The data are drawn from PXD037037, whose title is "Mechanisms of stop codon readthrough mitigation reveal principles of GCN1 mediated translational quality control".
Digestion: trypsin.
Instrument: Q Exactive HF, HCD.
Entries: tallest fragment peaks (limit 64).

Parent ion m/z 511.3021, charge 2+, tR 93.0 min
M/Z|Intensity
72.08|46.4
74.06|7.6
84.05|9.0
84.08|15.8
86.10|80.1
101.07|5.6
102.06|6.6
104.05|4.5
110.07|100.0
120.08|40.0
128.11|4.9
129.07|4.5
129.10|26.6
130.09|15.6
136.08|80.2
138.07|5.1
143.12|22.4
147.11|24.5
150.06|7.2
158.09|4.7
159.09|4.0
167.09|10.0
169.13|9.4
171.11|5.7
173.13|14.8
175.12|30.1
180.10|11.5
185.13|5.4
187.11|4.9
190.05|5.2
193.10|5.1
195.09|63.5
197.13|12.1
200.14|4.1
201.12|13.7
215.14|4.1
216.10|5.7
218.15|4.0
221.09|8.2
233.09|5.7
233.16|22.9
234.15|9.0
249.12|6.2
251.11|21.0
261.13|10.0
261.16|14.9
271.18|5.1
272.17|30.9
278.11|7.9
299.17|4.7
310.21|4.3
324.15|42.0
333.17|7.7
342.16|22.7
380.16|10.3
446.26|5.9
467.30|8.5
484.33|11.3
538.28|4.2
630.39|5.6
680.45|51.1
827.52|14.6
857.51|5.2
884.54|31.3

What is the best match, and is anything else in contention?
HGFPVPVLR
Match probability: 99%

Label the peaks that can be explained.
175.12 -> y1 +R; 484.33 -> y4 +PVL; 680.45 -> y6 +PV; 827.52 -> y7 +F; 884.54 -> y8 +G; 195.09 -> b2 +HG; 342.16 -> b3 +F; 538.28 -> b5 +PV; 158.09 -> y1-17; 271.18 -> y2-17; 467.30 -> y4-17; 324.15 -> b3-18; 167.09 -> a2; 169.13 -> int. PV-28; 197.13 -> int. PV; 310.21 -> int. PVL; 72.08 -> Imm-V; 86.10 -> Imm-L/I; 110.07 -> Imm-H; 120.08 -> Imm-F

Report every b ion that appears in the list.
b2, b3 and b5.

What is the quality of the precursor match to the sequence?
Error in ppm: +2.7 (calculated m/z 511.3007).

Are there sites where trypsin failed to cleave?
The peptide contains none.